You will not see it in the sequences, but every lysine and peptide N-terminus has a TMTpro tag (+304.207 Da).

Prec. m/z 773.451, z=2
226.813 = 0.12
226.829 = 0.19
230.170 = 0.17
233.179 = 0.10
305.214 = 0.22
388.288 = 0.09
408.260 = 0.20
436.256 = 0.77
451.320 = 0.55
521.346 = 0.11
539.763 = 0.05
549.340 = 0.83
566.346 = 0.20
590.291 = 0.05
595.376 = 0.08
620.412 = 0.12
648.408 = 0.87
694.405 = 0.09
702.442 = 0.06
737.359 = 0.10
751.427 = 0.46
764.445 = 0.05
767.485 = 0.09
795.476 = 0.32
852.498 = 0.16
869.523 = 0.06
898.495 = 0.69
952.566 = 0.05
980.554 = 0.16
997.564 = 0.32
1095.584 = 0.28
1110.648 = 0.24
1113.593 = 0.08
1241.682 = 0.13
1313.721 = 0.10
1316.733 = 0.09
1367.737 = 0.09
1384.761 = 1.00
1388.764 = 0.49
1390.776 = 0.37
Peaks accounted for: 451.320: y1 +K; 566.346: y2 +D; 694.405: y3 +Q; 751.427: y4 +G; 898.495: y5 +F; 997.564: y6 +V; 1110.648: y7 +L; 436.256: b1 +M; 549.340: b2 +L; 648.408: b3 +V; 795.476: b4 +F; 852.498: b5 +G; 980.554: b6 +Q; 1095.584: b7 +D; 408.260: a1; 521.346: a2; 620.412: a3; 767.485: a4; 952.566: a6; 764.445: p-H2O++; 305.214: whole tag
Peptide call: MLVFGQDK [99%]
Formula: C58[13C]14H118N12[15N]4O18S
Calculated monoisotopic mass: 1544.8882 Da
Bond coverage: 7 of 7
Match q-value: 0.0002
Order not fixed by the main ion series: none

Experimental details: The proteins had been digested by trypsin. Tandem mass spectra were obtained on Orbitrap Fusion Lumos.